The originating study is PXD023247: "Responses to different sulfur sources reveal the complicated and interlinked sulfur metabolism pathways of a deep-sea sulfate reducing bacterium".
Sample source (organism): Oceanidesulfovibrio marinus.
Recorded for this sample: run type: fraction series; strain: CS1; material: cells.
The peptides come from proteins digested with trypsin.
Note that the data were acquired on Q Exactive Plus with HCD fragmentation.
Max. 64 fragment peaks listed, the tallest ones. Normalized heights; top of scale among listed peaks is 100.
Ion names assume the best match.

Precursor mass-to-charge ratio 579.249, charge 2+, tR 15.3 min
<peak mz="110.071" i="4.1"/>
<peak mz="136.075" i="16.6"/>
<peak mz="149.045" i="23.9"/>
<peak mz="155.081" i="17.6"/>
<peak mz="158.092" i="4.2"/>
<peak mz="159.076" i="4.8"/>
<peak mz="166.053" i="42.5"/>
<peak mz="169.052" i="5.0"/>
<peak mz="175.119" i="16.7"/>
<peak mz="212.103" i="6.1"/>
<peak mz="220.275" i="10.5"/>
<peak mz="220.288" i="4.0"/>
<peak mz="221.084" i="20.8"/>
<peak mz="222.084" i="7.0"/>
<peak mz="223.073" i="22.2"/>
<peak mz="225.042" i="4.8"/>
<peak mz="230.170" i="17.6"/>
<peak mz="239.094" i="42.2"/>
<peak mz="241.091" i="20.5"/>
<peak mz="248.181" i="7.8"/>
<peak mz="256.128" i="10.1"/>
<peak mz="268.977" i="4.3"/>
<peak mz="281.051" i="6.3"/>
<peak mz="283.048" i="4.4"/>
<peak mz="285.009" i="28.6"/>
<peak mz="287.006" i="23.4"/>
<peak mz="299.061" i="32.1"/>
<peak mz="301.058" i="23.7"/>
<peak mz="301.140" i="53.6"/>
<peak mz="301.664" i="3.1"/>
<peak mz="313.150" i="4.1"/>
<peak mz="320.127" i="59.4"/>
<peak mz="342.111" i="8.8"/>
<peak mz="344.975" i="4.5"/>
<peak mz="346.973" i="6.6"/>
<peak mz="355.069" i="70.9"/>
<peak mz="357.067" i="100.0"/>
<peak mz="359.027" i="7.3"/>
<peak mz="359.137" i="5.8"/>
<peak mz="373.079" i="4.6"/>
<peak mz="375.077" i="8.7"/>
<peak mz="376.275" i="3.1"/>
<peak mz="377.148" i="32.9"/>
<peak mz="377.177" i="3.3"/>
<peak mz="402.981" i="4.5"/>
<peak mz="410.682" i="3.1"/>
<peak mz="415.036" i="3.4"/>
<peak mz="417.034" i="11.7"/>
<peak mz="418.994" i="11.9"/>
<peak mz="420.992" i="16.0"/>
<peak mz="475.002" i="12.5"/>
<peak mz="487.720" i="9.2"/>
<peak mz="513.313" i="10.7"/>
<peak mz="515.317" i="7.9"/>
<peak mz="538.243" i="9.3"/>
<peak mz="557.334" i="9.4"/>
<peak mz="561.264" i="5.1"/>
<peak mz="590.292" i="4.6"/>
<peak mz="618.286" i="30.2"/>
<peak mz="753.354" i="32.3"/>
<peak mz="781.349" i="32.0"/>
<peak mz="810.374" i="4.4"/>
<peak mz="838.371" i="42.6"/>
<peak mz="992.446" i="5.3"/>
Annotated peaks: 166.05 = y1 +M[+15.9949], 223.07 = y2 +G, 320.13 = y3 +P, 377.15 = y4 +G, 561.26 = b4, 618.29 = b5 +G, 781.35 = b6 +Y, 838.37 = b7 +G, 992.45 = b9 +PG, 159.08 = y2-64, 256.13 = y3-64, 313.15 = y4-64, 359.14 = y4-18, 590.29 = a5, 753.35 = a6, 810.37 = a7, 212.10 = internal-GPG, 136.08 = imm(Y), 230.17 = cleaved tag
Likeliest peptide: [+229.1629]-GGC[+57.0215]GGYGPGM[+15.9949]
Confidence: 0.99
PTMs: a TMT 6/10/11-plex tag on the N-terminus, carbamidomethylation on C3 and oxidation on M10
Calculated monoisotopic mass: 1156.4844 Da
Cleavage: one end was not made by the enzyme
Residues whose order the peaks leave open: G1-G4